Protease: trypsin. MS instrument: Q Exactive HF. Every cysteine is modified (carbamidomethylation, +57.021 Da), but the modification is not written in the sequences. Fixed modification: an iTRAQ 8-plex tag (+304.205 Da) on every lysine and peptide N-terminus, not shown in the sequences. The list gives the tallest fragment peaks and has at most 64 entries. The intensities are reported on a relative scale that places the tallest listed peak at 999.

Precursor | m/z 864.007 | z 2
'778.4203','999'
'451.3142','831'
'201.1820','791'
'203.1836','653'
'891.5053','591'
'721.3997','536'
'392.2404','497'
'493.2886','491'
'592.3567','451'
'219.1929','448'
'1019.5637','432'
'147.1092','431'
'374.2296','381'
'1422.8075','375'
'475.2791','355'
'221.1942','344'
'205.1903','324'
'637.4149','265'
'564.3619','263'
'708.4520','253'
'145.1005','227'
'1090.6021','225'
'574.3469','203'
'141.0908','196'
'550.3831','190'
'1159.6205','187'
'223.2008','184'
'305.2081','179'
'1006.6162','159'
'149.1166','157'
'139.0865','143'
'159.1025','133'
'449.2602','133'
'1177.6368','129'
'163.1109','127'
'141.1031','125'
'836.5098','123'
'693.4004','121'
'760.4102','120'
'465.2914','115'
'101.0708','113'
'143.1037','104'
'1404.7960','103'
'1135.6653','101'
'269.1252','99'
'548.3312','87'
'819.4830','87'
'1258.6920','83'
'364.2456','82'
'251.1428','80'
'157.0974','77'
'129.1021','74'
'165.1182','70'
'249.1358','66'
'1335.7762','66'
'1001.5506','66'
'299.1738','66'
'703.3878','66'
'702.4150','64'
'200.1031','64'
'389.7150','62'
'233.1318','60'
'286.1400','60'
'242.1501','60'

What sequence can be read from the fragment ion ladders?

Neutral precursor mass: 1725.999 Da, from m/z 864.007 at charge 2+.

With water plus a proton (19.018) as the starting point, the y ladder from the C-terminus reads:
y1 451.3142: +432.2964 = K(+304.21)
y2 550.3831: +99.0689 = V
y3 637.4149: +87.0318 = S
y4 708.4520: +71.0371 = A
y5 836.5098: +128.0578 = Q
y7 1006.6162: +170.1064 = a gap that could be A + V, or G + L/I
y8 1135.6653: +129.0491 = E
y10 1335.7762: +200.1109 = a gap that could be L/I + S, or T + V
Remainder from the last y ion to MH+: 391.23 = S with the terminal +304.21

b series, read from the N-terminus, beginning at a proton (1.007):
b1 392.2404: +391.2331 = S with the terminal +304.21
b2 493.2886: +101.0482 = T
b3 592.3567: +99.0681 = V
b4 721.3997: +129.0430 = E
b5 778.4203: +57.0206 = G
b6 891.5053: +113.0850 = L/I
b7 1019.5637: +128.0584 = Q
b8 1090.6021: +71.0384 = A
b9 1177.6368: +87.0347 = S
Taking water and the last b ion from MH+ leaves 531.36 = a gap that could be K(+304.21) + V

The peptide that matches is STVEGIQASVK, with a calculated mass of 1726.009 Da. Telling L from I takes more than these masses.

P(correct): 99%
Identified fragments: 778.4203 b5, 451.3142 y1, 891.5053 b6, 721.3997 b4, 392.2404 b1, 493.2886 b2, 592.3567 b3, 1019.5637 b7, 475.2791 b2-H2O, 637.4149 y3, 564.3619 a3, 708.4520 y4, 1090.6021 b8, 574.3469 b3-H2O, 550.3831 y2, 1159.6205 b9-H2O, 1006.6162 y7, 1177.6368 b9, 836.5098 y5, 693.4004 a4, 760.4102 b5-H2O, 465.2914 a2, 101.0708 immonium Q, 1135.6653 y8, 819.4830 y5-NH3, 1258.6920 b10-H2O, 364.2456 a1, 1335.7762 y10, 1001.5506 b7-H2O, 703.3878 b4-H2O, 200.1031 int QA, 286.1400 int VEG, 242.1501 int IQ